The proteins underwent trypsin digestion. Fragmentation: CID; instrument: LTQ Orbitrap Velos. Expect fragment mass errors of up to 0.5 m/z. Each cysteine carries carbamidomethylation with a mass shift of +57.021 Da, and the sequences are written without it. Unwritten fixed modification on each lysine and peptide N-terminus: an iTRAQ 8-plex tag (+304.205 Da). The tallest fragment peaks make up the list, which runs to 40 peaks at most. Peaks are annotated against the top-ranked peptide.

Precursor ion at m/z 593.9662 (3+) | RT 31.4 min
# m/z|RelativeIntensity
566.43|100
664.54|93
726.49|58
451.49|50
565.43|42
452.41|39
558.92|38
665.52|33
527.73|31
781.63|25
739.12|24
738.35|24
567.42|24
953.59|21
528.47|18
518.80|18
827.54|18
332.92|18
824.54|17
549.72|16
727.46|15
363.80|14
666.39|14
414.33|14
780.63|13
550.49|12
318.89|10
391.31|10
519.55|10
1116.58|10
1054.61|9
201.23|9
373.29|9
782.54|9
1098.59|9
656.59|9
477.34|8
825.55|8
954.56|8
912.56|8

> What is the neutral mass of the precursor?
In daltons, 1778.877, from (m/z − 1.00728) × 3.

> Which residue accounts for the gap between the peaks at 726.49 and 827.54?
The two peaks differ by 101.05; this matches threonine (T), residue mass 101.05.

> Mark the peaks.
{"y1 +K": 451.49, "y2 +D": 566.43, "y3 +C": 726.49, "y3++": 363.80, "y4 +T": 827.54, "y4++": 414.33, "y6 +CE": 1116.58, "y6++": 558.92, "b2 +M(+15.99)L": 565.43, "b3 +V": 664.54, "b3++": 332.92, "b4 +C": 824.54, "b5 +E": 953.59, "b5++": 477.34, "b6 +T": 1054.61, "b6++": 527.73, "y6-H2O": 1098.59, "b8-H2O++ or y8-NH3++": 656.59, "y2 M+1": 567.42, "y3 M+1": 727.46, "b4 M+1": 825.55, "b5 M+1": 954.56}

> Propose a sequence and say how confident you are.
M(+15.99)LVCETCDK
Match probability: 0.99